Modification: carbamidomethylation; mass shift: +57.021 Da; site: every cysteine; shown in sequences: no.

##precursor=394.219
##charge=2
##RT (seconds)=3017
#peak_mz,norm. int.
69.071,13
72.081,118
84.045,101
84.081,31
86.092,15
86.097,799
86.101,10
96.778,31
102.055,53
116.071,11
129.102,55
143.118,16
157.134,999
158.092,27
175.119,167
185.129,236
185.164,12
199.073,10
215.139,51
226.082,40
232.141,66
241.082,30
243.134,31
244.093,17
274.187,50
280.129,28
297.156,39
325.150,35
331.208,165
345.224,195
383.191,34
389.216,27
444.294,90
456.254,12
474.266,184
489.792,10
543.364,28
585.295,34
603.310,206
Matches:
- ALEEGIR (confidence 98%)
Modified residues: none
Molecular formula: C33H58N10O12
Calculated mass: 786.4236 Da
Cleavages seen: 4 of 6
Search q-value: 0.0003
Protein match: 3-isopropylmalate dehydrogenase (leuB, Q8X9Z9)
Protein positions: 329-335
Neutral mass: 786.423 Da
Order not fixed by the main ion series: A1-L2, G5-I6
Peaks accounted for: 157.134 [a2+], 86.097 [imm(L/I)], 185.129 [b2+], 603.310 [y5+], 345.224 [y3+], 474.266 [y4+], 175.119 [y1+], 84.045 [imm(E-H2O)], 102.055 [imm(E)], 215.139 [int. LE-CO], 585.295 [y5-H2O+], 243.134 [int. LE], 158.092 [y1-NH3+], 456.254 [y4-H2O+]

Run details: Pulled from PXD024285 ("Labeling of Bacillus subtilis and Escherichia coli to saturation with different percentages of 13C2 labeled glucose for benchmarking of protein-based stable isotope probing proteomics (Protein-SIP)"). Organisms in this study: Escherichia coli and Bacillus subtilis subsp. subtilis 6051-HGW. Sample conditions: strain: K12; material: cells; medium: M9 minimal medium with glucose; treatment: glucose-2-13C labeling; dose: 0% 13C2 glucose (natural abundance). The enzyme used for digestion was trypsin. The fragmentation method was HCD, and the measurements were made on Q Exactive Plus.